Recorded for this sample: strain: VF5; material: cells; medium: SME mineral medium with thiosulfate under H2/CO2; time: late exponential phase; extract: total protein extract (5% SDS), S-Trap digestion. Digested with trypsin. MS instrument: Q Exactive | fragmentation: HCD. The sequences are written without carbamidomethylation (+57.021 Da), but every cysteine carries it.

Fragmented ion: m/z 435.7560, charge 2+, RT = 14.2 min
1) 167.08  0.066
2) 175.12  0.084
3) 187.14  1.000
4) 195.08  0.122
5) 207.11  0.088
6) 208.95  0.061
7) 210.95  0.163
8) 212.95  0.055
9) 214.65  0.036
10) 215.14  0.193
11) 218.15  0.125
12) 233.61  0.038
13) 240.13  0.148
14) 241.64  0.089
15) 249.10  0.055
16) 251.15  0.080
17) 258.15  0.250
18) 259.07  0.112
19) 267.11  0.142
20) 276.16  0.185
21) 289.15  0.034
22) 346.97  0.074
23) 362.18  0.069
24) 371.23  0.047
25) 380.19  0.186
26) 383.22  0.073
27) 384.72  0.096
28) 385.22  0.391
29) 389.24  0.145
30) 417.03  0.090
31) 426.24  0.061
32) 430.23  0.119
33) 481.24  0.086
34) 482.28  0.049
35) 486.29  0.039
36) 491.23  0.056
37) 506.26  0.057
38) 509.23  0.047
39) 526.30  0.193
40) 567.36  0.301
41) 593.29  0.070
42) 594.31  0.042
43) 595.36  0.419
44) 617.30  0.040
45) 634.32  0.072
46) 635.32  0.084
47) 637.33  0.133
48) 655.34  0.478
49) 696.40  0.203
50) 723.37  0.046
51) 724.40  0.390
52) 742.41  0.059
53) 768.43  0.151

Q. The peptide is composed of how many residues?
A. The peptide has 7 residues.

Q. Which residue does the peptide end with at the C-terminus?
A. Lysine, i.e. K.

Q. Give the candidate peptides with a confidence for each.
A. {"REVPIEK": "85%"}

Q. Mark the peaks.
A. b4²⁺ = 241.64 | y2-H2O = 258.15 | y2 = 276.16 | y3-H2O = 371.23 | b3 = 385.22 | y3 = 389.24 | b4 = 482.28 | y4 = 486.29 | a5 = 567.36 | b5 = 595.36 | a6 = 696.40 | b6 = 724.40

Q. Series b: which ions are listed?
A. b3, b4, b5 and b6.

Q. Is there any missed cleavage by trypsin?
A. The sequence shows 1: after R1.

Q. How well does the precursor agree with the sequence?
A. The calculated m/z equals 435.7558; accordingly, the error equals +0.4 ppm.

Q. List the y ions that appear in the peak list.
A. y2, y3 and y4.